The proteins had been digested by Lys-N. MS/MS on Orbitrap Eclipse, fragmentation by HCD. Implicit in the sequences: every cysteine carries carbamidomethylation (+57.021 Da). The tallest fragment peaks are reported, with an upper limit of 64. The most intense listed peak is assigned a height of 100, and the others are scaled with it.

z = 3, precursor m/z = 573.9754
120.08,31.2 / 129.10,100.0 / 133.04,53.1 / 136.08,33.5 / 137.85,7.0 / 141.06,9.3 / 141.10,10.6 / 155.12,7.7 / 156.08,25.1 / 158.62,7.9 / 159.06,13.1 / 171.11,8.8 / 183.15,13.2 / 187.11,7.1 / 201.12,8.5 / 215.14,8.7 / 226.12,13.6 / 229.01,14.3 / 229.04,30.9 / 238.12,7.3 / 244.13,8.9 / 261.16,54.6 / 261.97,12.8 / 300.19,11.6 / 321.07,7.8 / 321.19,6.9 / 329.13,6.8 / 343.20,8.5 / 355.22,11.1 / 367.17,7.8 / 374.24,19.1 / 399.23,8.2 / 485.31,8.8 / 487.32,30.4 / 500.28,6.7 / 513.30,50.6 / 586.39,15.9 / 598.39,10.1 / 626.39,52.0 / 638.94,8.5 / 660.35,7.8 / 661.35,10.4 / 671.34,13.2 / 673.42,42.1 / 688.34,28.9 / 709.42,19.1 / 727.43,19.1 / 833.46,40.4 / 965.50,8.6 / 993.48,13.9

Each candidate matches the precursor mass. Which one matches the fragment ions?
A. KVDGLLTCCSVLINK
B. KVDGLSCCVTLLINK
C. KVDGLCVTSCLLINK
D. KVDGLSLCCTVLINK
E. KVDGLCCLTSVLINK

Candidate A. Count the b and y ions that match: 11 for A, 5 for B, 5 for C, 6 for D and 7 for E.

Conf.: 99%
Marked peaks: 129.10 = y1-H2O+ | 133.04 = Imm-C(cam) | 171.11 = int GL | 187.11 = int SV | 215.14 = int LT | 244.13 = y2-NH3+ | 261.16 = y2+ | 300.19 = int SVL | 321.07 = int CC | 343.20 = b3+ | 355.22 = b7-H2O++ | 374.24 = y3+ | 399.23 = int DGLL | 485.31 = a5+ | 487.32 = y4+ | 513.30 = b5+ | 586.39 = y5+ | 626.39 = b6+ | 673.42 = y6+ | 727.43 = b7+ | 833.46 = y7+ | 993.48 = y8+